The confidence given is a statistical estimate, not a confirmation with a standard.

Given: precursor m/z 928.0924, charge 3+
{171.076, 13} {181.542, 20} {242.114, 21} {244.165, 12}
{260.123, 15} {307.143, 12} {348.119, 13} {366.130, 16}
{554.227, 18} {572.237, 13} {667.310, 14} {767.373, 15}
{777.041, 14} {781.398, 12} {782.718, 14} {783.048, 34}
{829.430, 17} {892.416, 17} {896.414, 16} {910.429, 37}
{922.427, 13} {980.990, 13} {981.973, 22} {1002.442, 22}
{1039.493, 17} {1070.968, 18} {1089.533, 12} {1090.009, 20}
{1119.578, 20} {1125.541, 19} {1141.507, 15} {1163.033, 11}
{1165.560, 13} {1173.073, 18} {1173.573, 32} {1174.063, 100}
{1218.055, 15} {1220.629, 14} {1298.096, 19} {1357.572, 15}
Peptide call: TSAAQAIHPGC[Propionamide]GFLSENMEFAELC[Carbamidomethyl]K
Reliability: very low
Could also be: none found
Precursor neutral mass: 2781.255 Da
Assignments: y2 = 307.14, y6 = 767.37, y7 = 896.41, y9 = 1141.51, y11 = 1357.57, b3 = 260.12, b2-H2O = 171.08, b3-H2O = 242.11

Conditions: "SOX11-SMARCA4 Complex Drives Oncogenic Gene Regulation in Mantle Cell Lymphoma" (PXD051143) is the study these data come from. The sample under study is from Homo sapiens. Conditions of this sample: strain: JVM2; material: nuclear protein extract; genotype: BioID2 only (control); treatment: doxycycline 0.1 ug/mL and biotin 50 uM; time: 24 h; extract: streptavidin pull-down of biotinylated proteins. The peptides result from digestion with trypsin. Instrument: Orbitrap Fusion Lumos (fragmentation by HCD).